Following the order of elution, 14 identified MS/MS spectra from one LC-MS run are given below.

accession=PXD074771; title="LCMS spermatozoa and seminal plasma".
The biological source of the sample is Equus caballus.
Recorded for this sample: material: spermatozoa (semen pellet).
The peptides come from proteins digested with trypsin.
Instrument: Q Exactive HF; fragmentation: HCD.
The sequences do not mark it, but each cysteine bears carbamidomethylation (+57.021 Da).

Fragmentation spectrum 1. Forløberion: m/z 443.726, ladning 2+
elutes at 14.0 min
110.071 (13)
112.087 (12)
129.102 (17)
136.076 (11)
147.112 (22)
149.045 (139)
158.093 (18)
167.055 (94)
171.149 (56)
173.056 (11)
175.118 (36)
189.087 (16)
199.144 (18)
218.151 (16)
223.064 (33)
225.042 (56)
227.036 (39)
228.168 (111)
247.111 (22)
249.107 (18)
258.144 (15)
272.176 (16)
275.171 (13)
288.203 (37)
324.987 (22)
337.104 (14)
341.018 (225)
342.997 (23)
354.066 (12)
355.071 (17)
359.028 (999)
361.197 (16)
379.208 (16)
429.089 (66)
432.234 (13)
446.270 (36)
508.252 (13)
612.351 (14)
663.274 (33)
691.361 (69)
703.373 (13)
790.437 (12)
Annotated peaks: 147.112: y1 +K | 379.208: b3 +HLQ | 508.252: b4 +E | 129.102: y1-18 | 361.197: b3-18 | 110.071: imm H
Proposed sequence: HLQEMTK
Assignment confidence: 85%

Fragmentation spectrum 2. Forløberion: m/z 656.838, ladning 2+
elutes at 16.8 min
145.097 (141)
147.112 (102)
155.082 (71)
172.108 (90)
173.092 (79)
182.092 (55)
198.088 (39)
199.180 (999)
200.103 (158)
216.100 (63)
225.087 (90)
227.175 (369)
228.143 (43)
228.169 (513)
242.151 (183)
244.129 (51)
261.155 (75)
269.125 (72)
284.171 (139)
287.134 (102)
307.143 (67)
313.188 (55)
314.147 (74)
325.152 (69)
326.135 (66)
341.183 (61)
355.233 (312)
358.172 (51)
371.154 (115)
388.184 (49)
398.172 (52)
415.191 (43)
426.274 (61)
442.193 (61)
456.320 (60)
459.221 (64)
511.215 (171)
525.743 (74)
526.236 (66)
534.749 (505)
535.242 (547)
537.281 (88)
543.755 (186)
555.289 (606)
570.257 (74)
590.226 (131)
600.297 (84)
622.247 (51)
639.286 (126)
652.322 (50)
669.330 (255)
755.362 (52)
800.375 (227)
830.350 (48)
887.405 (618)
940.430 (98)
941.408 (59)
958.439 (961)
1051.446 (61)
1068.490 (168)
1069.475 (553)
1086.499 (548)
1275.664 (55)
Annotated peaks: 147.112: y1 +K | 284.171: y2 +H | 555.289: y5 +PSS | 669.330: y6 +N | 800.375: y7 +M | 887.405: y8 +S | 958.439: y9 +A | 1086.499: y10 +Q | 543.755: y10(2+) | 600.297: y11(2+) +I | 227.175: b2 +II | 355.233: b3 +Q | 426.274: b4 +A | 537.281: y5-18 | 940.430: y9-18 | 941.408: y9-17 | 1068.490: y10-18 | 1069.475: y10-17 | 534.749: y10-18(2+) | 535.242: y10-17(2+) | 199.180: a2 | 172.108: int(QA-28) | 200.103: int(QA) | 242.151: int(IQ) | 269.125: int(QAS-18) | 287.134: int(QAS) | 313.188: int(IQA)
Proposed sequence: IIQASMNPSSHK
Assignment confidence: 99%

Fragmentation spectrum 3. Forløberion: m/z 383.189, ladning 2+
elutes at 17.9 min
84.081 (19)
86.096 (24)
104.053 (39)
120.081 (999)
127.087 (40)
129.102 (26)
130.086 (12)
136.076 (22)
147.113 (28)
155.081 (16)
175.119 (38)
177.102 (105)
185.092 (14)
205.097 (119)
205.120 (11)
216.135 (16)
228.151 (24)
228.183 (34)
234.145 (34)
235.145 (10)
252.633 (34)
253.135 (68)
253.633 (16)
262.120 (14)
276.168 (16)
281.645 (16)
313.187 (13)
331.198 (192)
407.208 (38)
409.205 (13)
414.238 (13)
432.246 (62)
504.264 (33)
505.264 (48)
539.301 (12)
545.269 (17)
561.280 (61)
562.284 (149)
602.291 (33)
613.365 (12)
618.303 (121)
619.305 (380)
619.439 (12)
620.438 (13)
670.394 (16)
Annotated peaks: 175.119: y1 +R | 276.168: y2 +T | 407.208: y3 +M | 504.264: y4 +P | 252.633: y4(2+) | 561.280: y5 +G | 618.303: y6 +G | 205.097: b2 +FG | 262.120: b3 +G | 177.102: a2 | 127.087: int(GP-28) | 155.081: int(GP) | 104.053: imm M | 120.081: imm F
Proposed sequence: FGGPMTR
Assignment confidence: 99%

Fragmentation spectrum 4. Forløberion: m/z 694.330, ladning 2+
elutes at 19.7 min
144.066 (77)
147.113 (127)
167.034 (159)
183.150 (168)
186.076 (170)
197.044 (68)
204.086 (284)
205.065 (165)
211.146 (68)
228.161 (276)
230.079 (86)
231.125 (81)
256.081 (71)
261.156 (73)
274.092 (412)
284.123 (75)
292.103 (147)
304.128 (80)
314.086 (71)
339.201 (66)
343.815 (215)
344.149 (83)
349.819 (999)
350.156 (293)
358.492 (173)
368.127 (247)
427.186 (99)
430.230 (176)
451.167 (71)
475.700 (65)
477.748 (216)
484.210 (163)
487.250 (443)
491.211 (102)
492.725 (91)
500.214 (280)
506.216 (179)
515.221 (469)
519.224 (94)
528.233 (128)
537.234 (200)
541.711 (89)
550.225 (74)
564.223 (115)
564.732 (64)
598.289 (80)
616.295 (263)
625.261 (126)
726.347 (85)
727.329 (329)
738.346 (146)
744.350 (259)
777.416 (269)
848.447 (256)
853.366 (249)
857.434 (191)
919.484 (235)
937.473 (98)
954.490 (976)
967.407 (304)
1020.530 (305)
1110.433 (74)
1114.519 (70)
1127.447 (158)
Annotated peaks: 147.113: y1 +K | 777.416: y8 | 848.447: y9 +A | 919.484: y10 +A | 1020.530: y11 +T | 205.065: b2 +M(ox)G | 368.127: b3 +Y | 304.128: b3-64 | 451.167: b4-18
Proposed sequence: M(ox)GYTAAGTSTNGLK
Assignment confidence: 90%
Likely co-fragmented peptide: KHDEDIDNCPLQEGPGEK, charge 3, m/z 694.31; its peaks: 430.230: y4 | 487.250: y5 | 616.295: y6 | 625.261: b5 | 738.346: b6 | 744.350: y7 | 853.366: b7 | 857.434: y8 | 954.490: y9 | 967.407: b8 | 1114.519: y10 | 1127.447: b9

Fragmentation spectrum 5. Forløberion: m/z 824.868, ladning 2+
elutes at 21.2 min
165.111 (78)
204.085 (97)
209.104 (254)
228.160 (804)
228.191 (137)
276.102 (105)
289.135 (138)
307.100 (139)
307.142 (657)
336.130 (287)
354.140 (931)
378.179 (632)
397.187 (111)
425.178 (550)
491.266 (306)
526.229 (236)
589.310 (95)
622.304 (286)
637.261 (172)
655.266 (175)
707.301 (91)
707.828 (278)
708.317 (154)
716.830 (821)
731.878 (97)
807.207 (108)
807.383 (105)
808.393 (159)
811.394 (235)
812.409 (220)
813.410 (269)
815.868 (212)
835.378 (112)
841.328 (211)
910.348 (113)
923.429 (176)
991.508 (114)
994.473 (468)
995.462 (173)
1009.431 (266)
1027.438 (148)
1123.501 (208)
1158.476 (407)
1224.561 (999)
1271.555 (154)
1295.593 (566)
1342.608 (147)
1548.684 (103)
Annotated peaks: 307.142: y2 +CK | 378.179: y3 +A | 491.266: y4 +L | 622.304: y5 +M | 808.393: y7 +SV | 994.473: y9 +GE | 1123.501: y10 +E | 1224.561: y11 +T | 1295.593: y12 +A | 716.830: y13(2+) +H | 354.140: b3 +SEH | 425.178: b4 +A | 526.229: b5 +T | 655.266: b6 +E | 841.328: b8 +GE | 1027.438: b10 +SV | 1158.476: b11 +M | 1271.555: b12 +L | 1342.608: b13 +A | 707.828: y13-18(2+) | 708.317: y13-17(2+) | 336.130: b3-18 | 637.261: b6-18 | 910.348: b9-18 | 1009.431: b10-18 | 815.868: precursor-18(2+) | 209.104: int(HA)
Proposed sequence: SEHATEGESVMLACK
Assignment confidence: 99%

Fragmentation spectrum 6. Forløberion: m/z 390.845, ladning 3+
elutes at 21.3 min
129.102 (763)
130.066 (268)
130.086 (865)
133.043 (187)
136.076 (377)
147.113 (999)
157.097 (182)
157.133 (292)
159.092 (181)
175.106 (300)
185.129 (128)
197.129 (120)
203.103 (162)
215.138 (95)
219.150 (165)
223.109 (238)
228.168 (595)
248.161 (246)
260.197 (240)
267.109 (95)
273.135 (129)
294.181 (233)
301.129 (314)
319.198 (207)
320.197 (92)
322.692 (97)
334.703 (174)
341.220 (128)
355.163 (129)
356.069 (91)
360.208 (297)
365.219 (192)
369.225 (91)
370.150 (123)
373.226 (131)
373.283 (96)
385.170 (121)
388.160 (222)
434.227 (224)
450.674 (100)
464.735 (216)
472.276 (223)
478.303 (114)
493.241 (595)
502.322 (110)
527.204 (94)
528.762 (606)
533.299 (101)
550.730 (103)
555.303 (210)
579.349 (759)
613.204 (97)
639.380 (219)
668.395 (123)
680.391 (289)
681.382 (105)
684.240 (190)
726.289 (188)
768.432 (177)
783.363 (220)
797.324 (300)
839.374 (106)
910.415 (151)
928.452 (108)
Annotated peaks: 147.113: y1 +K | 248.161: y2 +T | 319.198: y3 +A | 434.227: y4 +D | 783.363: y6 +YW | 388.160: b3 +SYH | 129.102: y1-18 | 130.086: y1-17 | 370.150: b3-18 | 267.109: b4-18(2+) | 223.109: a2 | 385.170: precursor-17(3+) | 136.076: imm Y | 159.092: imm W
Proposed sequence: SYHYWDATK
Assignment confidence: 99%
Likely co-fragmented peptide: IAGCEHELLK, charge 3, m/z 390.54; its peaks: 185.129: b2 | 260.197: y2 | 373.283: y3 | 502.322: y4 | 639.380: y5 | 797.324: b7 | 910.415: b8 | 928.452: y7

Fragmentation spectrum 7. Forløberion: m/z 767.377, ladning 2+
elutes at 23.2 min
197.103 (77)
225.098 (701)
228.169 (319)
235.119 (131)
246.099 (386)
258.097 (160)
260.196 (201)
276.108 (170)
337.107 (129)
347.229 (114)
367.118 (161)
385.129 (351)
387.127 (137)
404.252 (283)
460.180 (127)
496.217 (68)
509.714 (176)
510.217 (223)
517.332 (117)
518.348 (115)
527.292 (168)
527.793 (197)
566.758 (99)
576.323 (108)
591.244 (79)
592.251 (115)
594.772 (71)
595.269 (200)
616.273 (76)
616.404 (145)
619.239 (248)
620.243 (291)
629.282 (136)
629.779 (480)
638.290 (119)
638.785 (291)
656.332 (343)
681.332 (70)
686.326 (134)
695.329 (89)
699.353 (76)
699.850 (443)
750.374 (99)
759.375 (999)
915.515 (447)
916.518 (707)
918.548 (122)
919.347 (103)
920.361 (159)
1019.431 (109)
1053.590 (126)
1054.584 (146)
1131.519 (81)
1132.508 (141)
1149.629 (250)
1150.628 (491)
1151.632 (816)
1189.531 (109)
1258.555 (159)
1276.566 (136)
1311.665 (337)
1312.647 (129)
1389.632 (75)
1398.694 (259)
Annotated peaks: 260.196: y2 +LK | 347.229: y3 +S | 404.252: y4 +G | 517.332: y5 +L | 616.404: y6 +V | 915.515: y9 +PSD | 1149.629: y11 +PH | 225.098: b2 +HS | 385.129: b3 +C | 619.239: b5 +PH | 367.118: b3-18 | 197.103: a2 | 591.244: a5
Proposed sequence: HSCPHPSDVLGSLK
Assignment confidence: 99%

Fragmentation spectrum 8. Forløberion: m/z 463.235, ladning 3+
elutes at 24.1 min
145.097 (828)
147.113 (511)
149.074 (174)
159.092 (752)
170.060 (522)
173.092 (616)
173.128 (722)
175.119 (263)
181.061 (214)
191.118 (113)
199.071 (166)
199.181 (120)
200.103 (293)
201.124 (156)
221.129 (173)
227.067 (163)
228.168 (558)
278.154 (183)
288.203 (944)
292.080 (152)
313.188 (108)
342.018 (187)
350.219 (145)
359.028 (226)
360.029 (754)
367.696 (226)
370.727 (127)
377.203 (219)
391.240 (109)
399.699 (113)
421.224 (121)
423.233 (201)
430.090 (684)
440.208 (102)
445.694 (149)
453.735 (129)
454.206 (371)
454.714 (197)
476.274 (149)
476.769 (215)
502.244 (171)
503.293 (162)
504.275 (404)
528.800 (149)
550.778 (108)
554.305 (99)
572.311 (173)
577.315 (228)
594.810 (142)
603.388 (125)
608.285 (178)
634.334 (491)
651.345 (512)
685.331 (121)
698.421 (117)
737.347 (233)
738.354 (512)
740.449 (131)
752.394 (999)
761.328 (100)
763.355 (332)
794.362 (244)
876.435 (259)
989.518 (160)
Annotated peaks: 147.113: y1 +K | 278.154: y2 +M | 391.240: y3 +L | 603.388: y5 +VL | 740.449: y6 +H | 370.727: y6(2+) | 528.800: y9(2+) +SQT | 572.311: y10(2+) +S | 476.274: y8-18(2+) | 476.769: y8-17(2+) | 227.067: b2-18
Proposed sequence: EDSSQTHVLLMK
Assignment confidence: 90%

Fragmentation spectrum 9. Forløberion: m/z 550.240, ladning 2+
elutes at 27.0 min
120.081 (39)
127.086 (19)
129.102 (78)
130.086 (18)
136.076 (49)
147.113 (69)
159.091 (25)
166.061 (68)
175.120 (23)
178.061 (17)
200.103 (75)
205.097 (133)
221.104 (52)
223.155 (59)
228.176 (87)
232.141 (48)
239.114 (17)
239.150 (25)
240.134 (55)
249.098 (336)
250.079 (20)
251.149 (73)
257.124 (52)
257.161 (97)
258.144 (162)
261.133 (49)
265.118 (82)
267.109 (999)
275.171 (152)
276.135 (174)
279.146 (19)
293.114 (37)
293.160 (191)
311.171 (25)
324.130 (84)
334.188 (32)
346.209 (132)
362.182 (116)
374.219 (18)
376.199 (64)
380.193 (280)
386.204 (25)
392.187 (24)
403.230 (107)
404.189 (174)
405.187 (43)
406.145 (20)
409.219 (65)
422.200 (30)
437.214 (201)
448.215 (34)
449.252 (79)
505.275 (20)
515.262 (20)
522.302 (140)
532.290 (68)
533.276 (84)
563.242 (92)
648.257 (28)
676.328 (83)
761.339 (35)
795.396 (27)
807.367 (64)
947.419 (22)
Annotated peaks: 175.120: y1 +R | 232.141: y2 +G | 448.215: y4 +TD | 563.242: y5 +D | 676.328: y6 +L | 807.367: y7 +M | 404.189: y7(2+) | 293.114: b2 +EY | 406.145: b3-18 | 265.118: a2 | 136.076: imm Y
Proposed sequence: EYMLDTDGR
Assignment confidence: 90%

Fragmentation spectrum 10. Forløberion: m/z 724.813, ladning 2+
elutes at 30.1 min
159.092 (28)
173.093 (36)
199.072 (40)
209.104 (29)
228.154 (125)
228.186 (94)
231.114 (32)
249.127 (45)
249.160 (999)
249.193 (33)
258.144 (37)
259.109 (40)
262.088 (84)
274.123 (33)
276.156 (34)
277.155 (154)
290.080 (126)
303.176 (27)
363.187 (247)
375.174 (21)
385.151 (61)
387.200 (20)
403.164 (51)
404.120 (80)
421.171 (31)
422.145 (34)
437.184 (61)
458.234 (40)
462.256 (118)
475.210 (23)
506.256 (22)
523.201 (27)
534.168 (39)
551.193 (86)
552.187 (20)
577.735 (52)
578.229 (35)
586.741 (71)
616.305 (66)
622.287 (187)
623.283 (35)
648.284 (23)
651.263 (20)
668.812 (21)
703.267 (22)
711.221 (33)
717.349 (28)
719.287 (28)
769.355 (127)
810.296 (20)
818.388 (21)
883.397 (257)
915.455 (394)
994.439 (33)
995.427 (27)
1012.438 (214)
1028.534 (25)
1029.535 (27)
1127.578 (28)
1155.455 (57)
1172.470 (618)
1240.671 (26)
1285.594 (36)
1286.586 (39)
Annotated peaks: 276.156: y2 +EK | 363.187: y3 +S | 462.256: y4 +V | 622.287: y5 +C | 769.355: y6 +F | 883.397: y7 +N | 1012.438: y8 +E | 1172.470: y9 +C | 586.741: y9(2+) | 277.155: b2 +YI | 437.184: b3 +C | 258.144: y2-18 | 994.439: y8-18 | 577.735: y9-18(2+) | 578.229: y9-17(2+) | 1155.455: b9-18 | 249.160: a2 | 262.088: int(CE-28) | 274.123: int(IC) | 290.080: int(CE) | 385.151: int(ICE-18) | 403.164: int(ICE) | 404.120: int(CEN) | 551.193: int(CENF)
Proposed sequence: YICENFCVSEK
Assignment confidence: 99%
Likely co-fragmented peptide: EFGSLPTTPSEQR, charge 2, m/z 724.85; its peaks: 303.176: y2 | 421.171: b4 | 616.305: y5 | 717.349: y6 | 915.455: y8 | 1028.534: y9

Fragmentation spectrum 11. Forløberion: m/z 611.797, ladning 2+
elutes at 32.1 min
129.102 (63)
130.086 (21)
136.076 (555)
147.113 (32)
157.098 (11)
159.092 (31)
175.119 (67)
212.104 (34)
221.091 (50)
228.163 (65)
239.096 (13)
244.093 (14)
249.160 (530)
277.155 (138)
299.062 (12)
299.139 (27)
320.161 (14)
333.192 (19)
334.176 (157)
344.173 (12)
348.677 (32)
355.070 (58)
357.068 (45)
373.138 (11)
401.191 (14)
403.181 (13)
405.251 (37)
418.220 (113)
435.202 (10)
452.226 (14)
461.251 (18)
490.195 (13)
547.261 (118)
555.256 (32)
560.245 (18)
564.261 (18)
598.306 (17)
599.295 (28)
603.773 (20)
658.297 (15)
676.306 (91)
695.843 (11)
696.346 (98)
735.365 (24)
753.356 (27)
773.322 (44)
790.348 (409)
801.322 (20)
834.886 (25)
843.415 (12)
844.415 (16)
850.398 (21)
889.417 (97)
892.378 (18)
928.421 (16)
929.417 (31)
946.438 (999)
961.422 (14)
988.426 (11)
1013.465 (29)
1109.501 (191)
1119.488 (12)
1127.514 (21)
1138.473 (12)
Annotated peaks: 175.119: y1 +R | 418.220: y3 +GW | 547.261: y4 +E | 676.306: y5 +E | 790.348: y6 +N | 889.417: y7 +V | 946.438: y8 +G | 1109.501: y9 +Y | 555.256: y9(2+) | 277.155: b2 +LY | 334.176: b3 +G | 344.173: y2-17 | 401.191: y3-17 | 658.297: y5-18 | 773.322: y6-17 | 928.421: y8-18 | 929.417: y8-17 | 249.160: a2 | 129.102: int(GV-28) | 157.098: int(GV) | 221.091: int(YG) | 244.093: int(NE) | 320.161: int(YGV) | 373.138: int(NEE) | 136.076: imm Y | 159.092: imm W
Proposed sequence: LYGVNEEGWR
Assignment confidence: 99%

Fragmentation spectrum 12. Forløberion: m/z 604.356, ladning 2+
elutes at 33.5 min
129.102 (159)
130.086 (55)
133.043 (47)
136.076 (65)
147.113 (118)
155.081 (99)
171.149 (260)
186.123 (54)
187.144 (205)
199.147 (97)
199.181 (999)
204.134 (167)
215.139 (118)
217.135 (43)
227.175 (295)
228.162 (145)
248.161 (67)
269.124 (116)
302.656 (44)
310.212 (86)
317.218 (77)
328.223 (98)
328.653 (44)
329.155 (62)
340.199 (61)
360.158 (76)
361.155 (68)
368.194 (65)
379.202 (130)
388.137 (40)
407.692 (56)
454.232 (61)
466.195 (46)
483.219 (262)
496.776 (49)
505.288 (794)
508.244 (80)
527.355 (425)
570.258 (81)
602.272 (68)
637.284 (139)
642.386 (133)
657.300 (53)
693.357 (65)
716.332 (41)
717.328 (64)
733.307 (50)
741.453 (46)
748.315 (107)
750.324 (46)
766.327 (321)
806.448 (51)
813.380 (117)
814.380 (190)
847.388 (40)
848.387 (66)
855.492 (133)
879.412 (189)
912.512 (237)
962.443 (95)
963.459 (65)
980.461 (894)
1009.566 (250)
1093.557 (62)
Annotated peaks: 147.113: y1 +K | 204.134: y2 +G | 317.218: y3 +L | 527.355: y5 +PL | 642.386: y6 +D | 741.453: y7 +V | 855.492: y8 +N | 912.512: y9 +G | 1009.566: y10 +P | 505.288: y10(2+) | 199.147: b2 +VV | 129.102: y1-18 | 130.086: y1-17 | 186.123: y2-18 | 496.776: y10-17(2+) | 171.149: a2 | 269.124: int(PGN) | 368.194: int(VPGN) | 483.219: int(PGNVD)
Proposed sequence: VVPGNVDPLLGK
Assignment confidence: 99%
Likely co-fragmented peptide: LITLEEEMTK, charge 2, m/z 603.82; its peaks: 227.175: b2 | 248.161: y2 | 328.223: b3 | 379.202: y3 | 508.244: y4 | 637.284: y5 | 766.327: y6 | 879.412: y7 | 980.461: y8

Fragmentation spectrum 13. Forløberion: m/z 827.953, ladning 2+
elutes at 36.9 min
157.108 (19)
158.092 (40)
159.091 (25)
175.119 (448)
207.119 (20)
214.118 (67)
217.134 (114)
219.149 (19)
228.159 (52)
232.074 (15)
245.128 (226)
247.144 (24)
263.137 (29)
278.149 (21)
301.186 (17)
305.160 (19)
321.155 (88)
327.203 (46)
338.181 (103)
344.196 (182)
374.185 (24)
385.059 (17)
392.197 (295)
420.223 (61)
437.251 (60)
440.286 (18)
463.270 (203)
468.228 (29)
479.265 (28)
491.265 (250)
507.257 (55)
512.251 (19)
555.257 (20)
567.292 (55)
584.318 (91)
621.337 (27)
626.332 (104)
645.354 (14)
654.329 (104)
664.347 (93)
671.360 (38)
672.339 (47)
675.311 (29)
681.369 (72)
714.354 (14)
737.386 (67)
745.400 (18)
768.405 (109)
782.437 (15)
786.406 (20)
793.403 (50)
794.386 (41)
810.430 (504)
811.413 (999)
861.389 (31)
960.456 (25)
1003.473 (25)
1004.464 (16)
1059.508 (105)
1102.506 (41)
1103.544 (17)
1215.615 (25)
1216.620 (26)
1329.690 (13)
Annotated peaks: 645.354: y5 | 1003.473: y8 +END | 1215.615: y10 +LV | 214.118: b2 +VN | 327.203: b3 +I | 440.286: b4 +L | 1216.620: y10 M+1
Proposed sequence: VNILLVENDEQLQK
Assignment confidence: 90%

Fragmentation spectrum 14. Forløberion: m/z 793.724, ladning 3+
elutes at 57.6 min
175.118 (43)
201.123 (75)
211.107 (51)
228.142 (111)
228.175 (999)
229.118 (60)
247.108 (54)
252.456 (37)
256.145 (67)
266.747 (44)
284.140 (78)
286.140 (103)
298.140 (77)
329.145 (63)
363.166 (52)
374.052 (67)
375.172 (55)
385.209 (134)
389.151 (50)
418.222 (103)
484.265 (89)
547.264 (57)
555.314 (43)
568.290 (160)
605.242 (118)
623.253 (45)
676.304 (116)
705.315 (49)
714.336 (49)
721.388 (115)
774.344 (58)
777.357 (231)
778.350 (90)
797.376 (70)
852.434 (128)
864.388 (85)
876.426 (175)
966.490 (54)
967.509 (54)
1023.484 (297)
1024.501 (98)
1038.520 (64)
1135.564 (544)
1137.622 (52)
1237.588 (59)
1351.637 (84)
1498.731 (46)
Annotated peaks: 175.118: y1 +R | 418.222: y3 +WG | 547.264: y4 +E | 676.304: y5 +E | 777.357: y6 +T | 876.426: y7 +V | 1023.484: y8 +F | 1237.588: y10 +DV | 1351.637: y11 +N | 286.140: b3 +GVE | 385.209: b4 +V | 555.314: b6 +VA | 1038.520: y18-18(2+) | 329.145: int(VND) | 375.172: int(CLT)
Proposed sequence: GVEVVACLTVNDVFVTEEWGR
Assignment confidence: 99%